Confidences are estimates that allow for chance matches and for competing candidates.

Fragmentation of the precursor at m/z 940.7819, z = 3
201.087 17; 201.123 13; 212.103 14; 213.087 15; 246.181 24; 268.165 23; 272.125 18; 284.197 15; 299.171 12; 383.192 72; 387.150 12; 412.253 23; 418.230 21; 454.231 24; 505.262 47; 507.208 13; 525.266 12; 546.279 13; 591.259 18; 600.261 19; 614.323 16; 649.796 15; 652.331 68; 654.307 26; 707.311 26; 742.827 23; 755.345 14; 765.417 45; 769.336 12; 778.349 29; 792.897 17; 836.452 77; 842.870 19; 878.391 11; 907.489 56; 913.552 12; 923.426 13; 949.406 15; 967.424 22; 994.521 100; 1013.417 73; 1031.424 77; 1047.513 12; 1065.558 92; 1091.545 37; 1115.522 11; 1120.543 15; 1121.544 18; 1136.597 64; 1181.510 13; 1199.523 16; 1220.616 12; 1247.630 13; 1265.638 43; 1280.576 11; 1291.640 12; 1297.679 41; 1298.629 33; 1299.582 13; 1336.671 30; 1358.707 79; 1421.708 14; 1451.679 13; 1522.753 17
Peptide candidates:
1) EM(+15.99)TALM(+15.99)HGQPAVDAAEAASAALFSGDVK, probability 0.99
Error: +4.7 ppm | Explained intensity: 70% | Cleavages seen: 16 of 27 | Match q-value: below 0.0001 | Source protein: Tyrosine--tRNA ligase (tyrS, Q0RCE1) | Precursor neutral mass: 2819.324 Da
Peaks accounted for:
- internal AE, 201.09
- b2-64, 213.09
- y2, 246.18
- internal PAV, 268.17
- internal AAE, 272.13
- internal PAVD, 383.19
- internal DAAE, 387.15
- y4, 418.23
- internal PAVDA, 454.23
- y5, 505.26
- b9-18(2+), 507.21
- internal PAVDAA, 525.27
- b11-18(2+), 591.26
- b11(2+), 600.26
- b12(2+), 649.80
- y6, 652.33
- b13(2+), 707.31
- b14(2+), 742.83
- y7, 765.42
- b15-18(2+), 769.34
- b15(2+), 778.35
- y8, 836.45
- b16(2+), 842.87
- b17(2+), 878.39
- y9, 907.49
- y10, 994.52
- b9-18, 1013.42
- b9, 1031.42
- y22-18(2+), 1047.51
- y11, 1065.56
- y12, 1136.60
- b11-18, 1181.51
- b11, 1199.52
- y13-18, 1247.63
- y13, 1265.64
- b12-18, 1280.58
- y14, 1336.67

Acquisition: Source species: Frankia alni ACN14a. The digesting enzyme was trypsin. MS instrument: Q Exactive.